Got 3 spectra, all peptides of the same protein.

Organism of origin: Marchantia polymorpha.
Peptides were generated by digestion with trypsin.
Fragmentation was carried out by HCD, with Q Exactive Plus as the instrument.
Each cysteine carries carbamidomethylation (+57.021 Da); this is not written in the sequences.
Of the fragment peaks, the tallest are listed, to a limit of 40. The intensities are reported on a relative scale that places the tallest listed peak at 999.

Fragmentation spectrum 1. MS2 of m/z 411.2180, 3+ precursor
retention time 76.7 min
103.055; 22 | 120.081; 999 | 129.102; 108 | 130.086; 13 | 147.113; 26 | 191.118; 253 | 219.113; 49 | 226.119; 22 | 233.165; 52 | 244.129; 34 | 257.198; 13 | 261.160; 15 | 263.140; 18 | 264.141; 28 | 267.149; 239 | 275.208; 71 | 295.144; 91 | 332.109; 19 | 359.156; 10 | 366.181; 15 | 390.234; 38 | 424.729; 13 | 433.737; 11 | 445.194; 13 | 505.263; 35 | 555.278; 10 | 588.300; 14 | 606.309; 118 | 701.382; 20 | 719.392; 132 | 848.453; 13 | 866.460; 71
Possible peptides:
1. AFFFLTDDKK - 99%
Identified fragments: imm(F) (120.081), y1-H2O+ (129.102), y1-NH3+ (130.086), y1+ (147.113), a2+ (191.118), b2+ (219.113), internal-FL-CO (233.165), y4-H2O++ (244.129), y2-H2O+ (257.198), internal-FL (261.160), y2+ (275.208), y5-NH3++ (295.144), internal-TDD (332.109), internal-DDK (359.156), b3+ (366.181), y3+ (390.234), y7-H2O++ (424.729), y7++ (433.737), internal-LTDD (445.194), y4+ (505.263), y5-H2O+ (588.300), y5+ (606.309), y6-H2O+ (701.382), y6+ (719.392), y7-H2O+ (848.453), y7+ (866.460)

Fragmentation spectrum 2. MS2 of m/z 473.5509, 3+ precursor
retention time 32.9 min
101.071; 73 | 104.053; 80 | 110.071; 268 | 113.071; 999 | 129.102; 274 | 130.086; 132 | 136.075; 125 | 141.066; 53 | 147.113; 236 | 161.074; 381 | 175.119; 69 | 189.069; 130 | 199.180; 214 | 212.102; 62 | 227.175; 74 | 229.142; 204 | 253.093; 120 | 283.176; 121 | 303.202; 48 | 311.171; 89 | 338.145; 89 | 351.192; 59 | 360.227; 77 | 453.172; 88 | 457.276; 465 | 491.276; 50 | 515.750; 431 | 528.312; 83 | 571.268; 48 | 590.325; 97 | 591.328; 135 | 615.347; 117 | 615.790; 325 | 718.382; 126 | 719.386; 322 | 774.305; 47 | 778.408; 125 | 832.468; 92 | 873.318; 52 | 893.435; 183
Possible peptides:
1. GMAEHDYSAPGGVK - 99%
Identified fragments: imm(M) (104.053), imm(H) (110.071), y1-H2O+ (129.102), y1-NH3+ (130.086), imm(Y) (136.075), y1+ (147.113), a2+ (161.074), b2+ (189.069), internal-PGG (212.102), y5++ (229.142), internal-HD (253.093), y3+ (303.202), internal-PGGV (311.171), internal-AEH (338.145), y4+ (360.227), internal-AEHD (453.172), y5+ (457.276), y10++ (515.750), y6+ (528.312), y11-H2O++ (571.268), y7+ (615.347), y12++ (615.790), y8+ (778.408), b8-H2O+ (873.318), y9+ (893.435)

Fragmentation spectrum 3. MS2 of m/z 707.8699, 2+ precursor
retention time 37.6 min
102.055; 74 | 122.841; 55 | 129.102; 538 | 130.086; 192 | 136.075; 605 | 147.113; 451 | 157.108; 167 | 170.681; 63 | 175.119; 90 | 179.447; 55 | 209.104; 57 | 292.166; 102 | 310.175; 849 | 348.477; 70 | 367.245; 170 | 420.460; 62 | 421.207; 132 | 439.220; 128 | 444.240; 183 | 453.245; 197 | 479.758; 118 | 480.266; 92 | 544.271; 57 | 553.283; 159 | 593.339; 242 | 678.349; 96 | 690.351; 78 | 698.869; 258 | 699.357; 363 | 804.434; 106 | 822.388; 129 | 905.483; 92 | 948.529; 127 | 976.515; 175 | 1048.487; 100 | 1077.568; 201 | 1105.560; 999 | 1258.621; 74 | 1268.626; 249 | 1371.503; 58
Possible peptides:
1. RPIPEPNTAEYK - 99%
Identified fragments: imm(E) (102.055), y1-H2O+ (129.102), y1-NH3+ (130.086), imm(Y) (136.075), y1+ (147.113), y2-H2O+ (292.166), y2+ (310.175), b3+ (367.245), y3-H2O+ (421.207), y3+ (439.220), b8-H2O++ (444.240), b8++ (453.245), b9-H2O++ (479.758), b10-H2O++ (544.271), b10++ (553.283), b5+ (593.339), p-H2O++ (698.869), p-NH3++ (699.357), b7+ (804.434), y7+ (822.388), b8+ (905.483), a9+ (948.529), b9+ (976.515), y9+ (1048.487), a10+ (1077.568), b10+ (1105.560), y11+ (1258.621), b11+ (1268.626)

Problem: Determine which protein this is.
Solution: Lipoxygenase (AXG93_2507s1220, A0A176W5K5).

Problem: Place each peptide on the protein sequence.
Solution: AFFFLTDDKK (572-581), GMAEHDYSAPGGVK (732-745), RPIPEPNTAEYK (856-867).

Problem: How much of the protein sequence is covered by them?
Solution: Residue count: 36 covered of 985 total (4%).